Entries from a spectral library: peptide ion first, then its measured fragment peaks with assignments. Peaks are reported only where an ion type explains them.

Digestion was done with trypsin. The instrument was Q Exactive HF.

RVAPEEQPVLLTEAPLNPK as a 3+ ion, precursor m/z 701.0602
- 169.133 [148] "internal PV-CO"
- 197.128 [164] "internal PV"
- 226.155 [113] "y2-H2O"
- 244.165 [1000] "y2"
- 325.187 [128] "internal QPV"
- 358.210 [132] "y3"
- 553.309 [116] "b5"
- 560.317 [115] "b10^2+"
- 568.344 [191] "y5"
- 639.383 [205] "y6"
- 682.348 [185] "b6"
- 810.401 [738] "b7"
- 869.471 [139] "y8"
- 1006.533 [195] "b9"
Match probability: 0.99